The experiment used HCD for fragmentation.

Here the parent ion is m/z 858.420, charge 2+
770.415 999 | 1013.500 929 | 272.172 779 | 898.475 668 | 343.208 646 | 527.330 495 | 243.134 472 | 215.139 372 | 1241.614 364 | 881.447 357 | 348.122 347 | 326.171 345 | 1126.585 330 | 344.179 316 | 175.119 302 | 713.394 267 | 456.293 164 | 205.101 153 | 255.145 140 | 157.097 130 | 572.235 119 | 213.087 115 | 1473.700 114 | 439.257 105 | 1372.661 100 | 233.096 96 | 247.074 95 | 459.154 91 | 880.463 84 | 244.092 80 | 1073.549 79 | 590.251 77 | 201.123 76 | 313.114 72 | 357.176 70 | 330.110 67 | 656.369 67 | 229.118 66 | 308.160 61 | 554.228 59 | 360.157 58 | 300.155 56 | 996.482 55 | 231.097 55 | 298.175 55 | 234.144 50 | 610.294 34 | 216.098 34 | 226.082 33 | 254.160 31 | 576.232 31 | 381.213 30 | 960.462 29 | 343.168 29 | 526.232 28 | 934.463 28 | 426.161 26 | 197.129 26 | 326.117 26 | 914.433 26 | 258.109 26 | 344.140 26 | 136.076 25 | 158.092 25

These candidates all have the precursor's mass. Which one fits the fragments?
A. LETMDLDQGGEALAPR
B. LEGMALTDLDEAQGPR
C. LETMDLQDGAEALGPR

A - LETMDLDQGGEALAPR. For the b and y ions, the match counts are 17 for A, 5 for B and 12 for C.

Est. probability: 0.99
Peak identities:
ion	m/z
y(1)	175.119
y(2)	272.172
y(3)	343.208
y(4)	456.293
y(5)	527.330
y(6)	656.369
y(7)	713.394
y(8)	770.415
y(9)	898.475
y(10)	1013.500
y(11)	1126.585
y(12)	1241.614
y(13)	1372.661
y(14)	1473.700
b(2)	243.134
b(3)	344.179
b(5)	590.251
y(1)-NH3	158.092
y(2)-H2O	254.160
y(2)-NH3	255.145
y(9)-H2O	880.463
y(9)-NH3	881.447
y(10)-NH3	996.482
b(3)-H2O	326.171
b(5)-H2O	572.235
a(2)	215.139
internal-DL-CO	201.123
internal-TM-CO	205.101
internal-ET-H2O	213.087
internal-DQ-CO	216.098
internal-DL	229.118
internal-ET	231.097
internal-TM	233.096
internal-DQ	244.092
internal-MD	247.074
internal-GEA	258.109
internal-TMD-H2O	330.110
internal-TMD	348.122
internal-LDQ	357.176
internal-MDL	360.157